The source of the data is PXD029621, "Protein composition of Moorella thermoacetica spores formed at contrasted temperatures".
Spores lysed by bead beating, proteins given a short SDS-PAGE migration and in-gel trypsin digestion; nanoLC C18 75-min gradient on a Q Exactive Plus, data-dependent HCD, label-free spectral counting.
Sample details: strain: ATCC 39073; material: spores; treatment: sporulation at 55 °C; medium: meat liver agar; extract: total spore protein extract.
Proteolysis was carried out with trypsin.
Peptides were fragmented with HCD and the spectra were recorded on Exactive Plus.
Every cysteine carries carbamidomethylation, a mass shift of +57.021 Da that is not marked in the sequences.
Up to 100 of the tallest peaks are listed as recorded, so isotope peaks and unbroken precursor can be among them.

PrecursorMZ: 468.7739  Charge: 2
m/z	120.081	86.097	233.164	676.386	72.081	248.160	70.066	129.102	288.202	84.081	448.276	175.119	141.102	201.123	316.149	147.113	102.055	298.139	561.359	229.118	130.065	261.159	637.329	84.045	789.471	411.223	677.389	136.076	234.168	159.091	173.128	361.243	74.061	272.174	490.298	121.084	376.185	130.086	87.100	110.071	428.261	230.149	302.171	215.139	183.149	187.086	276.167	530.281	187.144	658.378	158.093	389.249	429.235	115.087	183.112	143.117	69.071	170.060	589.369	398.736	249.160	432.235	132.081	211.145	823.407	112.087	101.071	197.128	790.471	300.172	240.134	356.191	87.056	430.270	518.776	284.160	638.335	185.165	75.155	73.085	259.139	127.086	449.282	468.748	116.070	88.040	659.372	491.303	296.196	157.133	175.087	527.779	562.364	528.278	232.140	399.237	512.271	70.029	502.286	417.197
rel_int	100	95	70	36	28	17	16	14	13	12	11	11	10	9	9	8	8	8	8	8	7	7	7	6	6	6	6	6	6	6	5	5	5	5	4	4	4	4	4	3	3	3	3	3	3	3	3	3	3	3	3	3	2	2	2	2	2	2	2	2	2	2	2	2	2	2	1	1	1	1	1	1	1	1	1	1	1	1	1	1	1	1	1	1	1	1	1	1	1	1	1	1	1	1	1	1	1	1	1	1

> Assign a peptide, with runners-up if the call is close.
#1 FIDISLTK 0.99

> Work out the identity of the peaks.
imm. F	120.08
imm. L/I	86.10
a2	233.16
y6	676.39
y2	248.16
y1-H2O	129.10
imm. K-NH3	84.08
y4	448.28
int. IS	201.12
int. DIS	316.15
y1	147.11
int. DIS-H2O	298.14
y5	561.36
int. ID	229.12
b2	261.16
y7	789.47
y6 M+1	677.39
a2 M+1	234.17
int. IS-CO	173.13
y3	361.24
imm. T	74.06
y5-H2O²⁺	272.17
imm. F M+1	121.08
b3	376.19
y1-NH3	130.09
imm. L/I M+1	87.10
y2-H2O	230.15
int. SLT	302.17
int. LT	215.14
int. LT-CO	187.14
y6-H2O	658.38
int. IDIS	429.24
int. IS-H2O	183.11
int. LT-H2O	197.13
y7 M+1	790.47
int. SLT-H2O	284.16
y4 M+1	449.28
imm. D	88.04
y5 M+1	562.36